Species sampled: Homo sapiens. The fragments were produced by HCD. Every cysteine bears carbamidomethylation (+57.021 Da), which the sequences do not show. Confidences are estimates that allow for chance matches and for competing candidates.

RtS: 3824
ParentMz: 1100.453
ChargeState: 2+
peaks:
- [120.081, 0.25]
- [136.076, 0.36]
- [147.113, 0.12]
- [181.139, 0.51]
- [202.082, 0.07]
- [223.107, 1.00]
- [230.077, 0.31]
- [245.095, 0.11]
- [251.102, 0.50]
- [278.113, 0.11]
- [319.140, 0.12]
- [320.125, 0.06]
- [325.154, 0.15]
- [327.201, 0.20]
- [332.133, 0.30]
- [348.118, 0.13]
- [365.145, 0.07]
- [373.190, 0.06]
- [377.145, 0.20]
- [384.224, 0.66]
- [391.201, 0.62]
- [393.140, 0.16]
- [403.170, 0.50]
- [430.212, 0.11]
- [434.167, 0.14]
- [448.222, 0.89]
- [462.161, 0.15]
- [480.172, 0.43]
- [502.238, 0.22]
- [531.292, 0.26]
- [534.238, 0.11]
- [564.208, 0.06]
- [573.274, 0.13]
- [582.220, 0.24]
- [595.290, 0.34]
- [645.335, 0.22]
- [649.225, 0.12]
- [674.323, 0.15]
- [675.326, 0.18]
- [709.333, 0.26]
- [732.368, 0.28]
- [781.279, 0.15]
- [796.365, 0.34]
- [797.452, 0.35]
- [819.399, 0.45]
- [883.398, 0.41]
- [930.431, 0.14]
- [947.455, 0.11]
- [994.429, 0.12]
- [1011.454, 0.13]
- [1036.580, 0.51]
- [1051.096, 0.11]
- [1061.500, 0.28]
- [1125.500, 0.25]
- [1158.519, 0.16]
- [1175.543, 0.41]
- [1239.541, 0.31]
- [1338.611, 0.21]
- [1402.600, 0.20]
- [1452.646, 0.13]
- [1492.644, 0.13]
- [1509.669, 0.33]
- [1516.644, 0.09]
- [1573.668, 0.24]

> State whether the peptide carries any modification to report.
Yes. On the peptide: oxidation on M18.

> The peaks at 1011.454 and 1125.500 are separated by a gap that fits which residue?
The interval measures 114.046 and matches asparagine (N), residue mass 114.043.

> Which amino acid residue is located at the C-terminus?
That is lysine (K).

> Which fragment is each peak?
147.113 y1 | 391.201 y3 | 448.222 y4 | 595.290 y5 | 709.333 y6 | 796.365 y7 | 883.398 y8 | 1011.454 y9 | 1125.500 y10 | 1239.541 y11 | 1402.600 y12 | 1516.644 y13 | 1573.668 y14 | 251.102 b2 | 365.145 b3 | 480.172 b4 | 327.201 y3-CH4SO | 373.190 y3-H2O | 384.224 y4-CH4SO | 430.212 y4-H2O | 531.292 y5-CH4SO | 645.335 y6-CH4SO | 732.368 y7-CH4SO | 819.399 y8-CH4SO | 947.455 y9-CH4SO | 994.429 y9-NH3 | 1061.500 y10-CH4SO | 1175.543 y11-CH4SO | 1338.611 y12-CH4SO | 1452.646 y13-CH4SO | 1509.669 y14-CH4SO | 348.118 b3-NH3 | 462.161 b4-H2O | 781.279 b7-NH3 | 223.107 a2 | 202.082 internal-SN | 230.077 internal-ND | 245.095 internal-PM(+15.99) | 278.113 internal-YN | 319.140 internal-FGN | 320.125 internal-DFG | 377.145 internal-NDF | 393.140 internal-YND | 434.167 internal-NDFG | 120.081 Imm-F | 136.076 Imm-Y

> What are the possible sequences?
SYNDFGNYNNQSSNFGPM(+15.99)K
Posterior probability: 0.99